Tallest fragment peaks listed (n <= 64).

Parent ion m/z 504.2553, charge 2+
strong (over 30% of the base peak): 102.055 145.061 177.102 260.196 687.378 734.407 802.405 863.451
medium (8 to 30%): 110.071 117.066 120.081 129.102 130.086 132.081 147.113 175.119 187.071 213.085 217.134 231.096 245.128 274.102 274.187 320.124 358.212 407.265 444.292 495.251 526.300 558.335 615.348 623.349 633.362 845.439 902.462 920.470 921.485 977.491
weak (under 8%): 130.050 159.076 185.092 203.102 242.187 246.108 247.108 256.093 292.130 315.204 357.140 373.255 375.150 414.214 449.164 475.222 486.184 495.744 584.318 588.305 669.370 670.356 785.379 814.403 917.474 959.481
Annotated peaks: 147.113 [y1+ +K]; 260.196 [y2+ +L]; 407.265 [y3+ +F]; 633.362 [y5+ +EP]; 734.407 [y6+ +T]; 863.451 [y7+ +E]; 920.470 [y8+ +G]; 145.061 [b2+ +SG]; 274.102 [b3+ +E]; 375.150 [b4+ +T]; 129.102 [y1-H2O+]; 130.086 [y1-NH3+]; 242.187 [y2-H2O+]; 615.348 [y5-H2O+]; 845.439 [y7-H2O+]; 902.462 [y8-H2O+]; 256.093 [b3-H2O+]; 357.140 [b4-H2O+]; 486.184 [b5-H2O+]; 117.066 [a2+]; 246.108 [a3+]; 495.251 [prec-H2O++]; 495.744 [prec-NH3++]; 159.076 [internal-GE-CO]; 187.071 [internal-GE]; 203.102 [internal-ET-CO]; 213.085 [internal-ET-H2O]; 217.134 [internal-PF-CO]; 231.096 [internal-ET]; 245.128 [internal-PF]; 358.212 [internal-PFL]; 475.222 [internal-TEPF]; 102.055 [E immonium]; 120.081 [F immonium]
Interpretation: SGETEPFLK
Confidence in the match: 0.99
Mods: none | Chemical formula: C45H70N10O16 | Measured neutral mass: 1006.496 Da | Order not fixed by the main ion series: E5-P6

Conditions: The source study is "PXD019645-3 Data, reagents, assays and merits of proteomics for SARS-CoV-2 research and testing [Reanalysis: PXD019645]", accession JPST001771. Sample details: material: cells. Cleaved with trypsin. Recorded on Orbitrap Fusion Lumos.